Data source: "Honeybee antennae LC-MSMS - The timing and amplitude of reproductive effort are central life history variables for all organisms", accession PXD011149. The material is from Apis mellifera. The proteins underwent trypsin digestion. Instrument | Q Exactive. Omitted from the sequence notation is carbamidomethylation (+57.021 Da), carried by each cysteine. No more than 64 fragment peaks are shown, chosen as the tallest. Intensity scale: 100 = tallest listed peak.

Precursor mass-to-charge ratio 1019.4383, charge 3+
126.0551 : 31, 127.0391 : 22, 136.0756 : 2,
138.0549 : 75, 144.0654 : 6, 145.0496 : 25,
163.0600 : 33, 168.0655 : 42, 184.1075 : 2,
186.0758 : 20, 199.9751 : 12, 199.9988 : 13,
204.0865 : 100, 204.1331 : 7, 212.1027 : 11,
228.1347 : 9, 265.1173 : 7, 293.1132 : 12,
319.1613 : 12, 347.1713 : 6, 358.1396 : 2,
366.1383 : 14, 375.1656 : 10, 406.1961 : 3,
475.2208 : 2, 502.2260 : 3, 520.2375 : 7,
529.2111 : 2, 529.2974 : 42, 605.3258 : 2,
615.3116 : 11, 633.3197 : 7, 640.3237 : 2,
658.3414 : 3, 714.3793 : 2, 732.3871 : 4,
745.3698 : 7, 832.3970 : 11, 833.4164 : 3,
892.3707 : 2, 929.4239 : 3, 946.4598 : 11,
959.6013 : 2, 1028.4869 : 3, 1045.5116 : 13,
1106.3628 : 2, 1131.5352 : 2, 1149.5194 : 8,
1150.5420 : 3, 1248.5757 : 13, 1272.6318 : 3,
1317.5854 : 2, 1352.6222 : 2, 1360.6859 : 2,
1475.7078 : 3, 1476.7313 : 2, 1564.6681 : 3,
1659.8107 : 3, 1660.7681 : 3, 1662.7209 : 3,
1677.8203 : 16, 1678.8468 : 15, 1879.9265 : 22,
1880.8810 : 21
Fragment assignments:
204.1331 → y2 +GK
319.1613 → y3 +D
529.2974 → y5 +PI
658.3414 → y6 +E
745.3698 → y7 +S
832.3970 → y8 +S
946.4598 → y9 +N
1045.5116 → y10 +V
1272.6318 → y12 +NI
293.1132 → b2 +EY
406.1961 → b3 +I
520.2375 → b4 +N
633.3197 → b5 +I
732.3871 → b6 +V
1149.5194 → b10
640.3237 → y6-H2O
929.4239 → y9-NH3
1028.4869 → y10-NH3
502.2260 → b4-H2O
615.3116 → b5-H2O
714.3793 → b6-H2O
1131.5352 → b10-H2O
265.1173 → a2
605.3258 → a5
138.0549 → oxonium HexNAc fragment
144.0654 → oxonium HexNAc fragment
168.0655 → oxonium HexNAc-2H2O
186.0758 → oxonium HexNAc-H2O
204.0865 → oxonium HexNAc
366.1383 → oxonium HexHexNAc
1677.8203 → Y0
1880.8810 → Y1
228.1347 → internal IN
136.0756 → imm. Y
Candidate: EYINIVN(HexNAc2Hex6)SSEPIDGK
Match confidence: 90%
Elemental formula: C125H202N20O67
Calculated monoisotopic mass: 3055.3014 Da
Mass error: -2.7 ppm
Matched intensity: 66%
Bond coverage: 11 of 14
Source protein: Adipocyte plasma membrane-associated protein (LOC552536, A0A7M7GAJ0)
Residues: 143-157
Organism: Apis mellifera
Neutral mass: 3055.293 Da
Order not fixed by the main ion series: E1-Y2, P11-I12, G14-K15